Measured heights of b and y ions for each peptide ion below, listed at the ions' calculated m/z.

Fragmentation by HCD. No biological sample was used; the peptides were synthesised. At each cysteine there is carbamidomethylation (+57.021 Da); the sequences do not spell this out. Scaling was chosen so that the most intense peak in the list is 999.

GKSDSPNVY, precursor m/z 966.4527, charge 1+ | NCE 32
{186.124, 264} b2
{273.156, 64} b3
{388.183, 184} b4
{395.193, 52} y3
{475.215, 563} b5
{492.245, 999} y4
{572.267, 154} b6
{579.277, 179} y5
{686.310, 257} b7
{785.379, 893} b8

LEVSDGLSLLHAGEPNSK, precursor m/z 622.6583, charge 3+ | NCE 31
{147.113, 258} y1
{234.145, 92} y2
{243.134, 999} b2
{342.202, 147} b3
{445.241, 315} y4
{576.804, 177} y11²⁺
{601.283, 114} b6
{631.305, 111} y6
{661.857, 356} y13²⁺
{702.342, 152} y7
{719.370, 338} y14²⁺
{762.886, 641} y15²⁺
{812.420, 860} y16²⁺
{839.401, 259} y8
{876.942, 189} y17²⁺
{952.485, 109} y9
{1065.569, 99} y10

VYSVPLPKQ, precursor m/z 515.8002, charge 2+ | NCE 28
{147.076, 40} y1
{263.139, 347} b2
{275.171, 51} y2
{291.684, 66} y5²⁺
{341.218, 7} y6²⁺
{350.171, 235} b3
{372.224, 999} y3
{485.308, 48} y4
{582.361, 894} y5
{681.429, 64} y6
{768.461, 327} y7
{931.525, 80} y8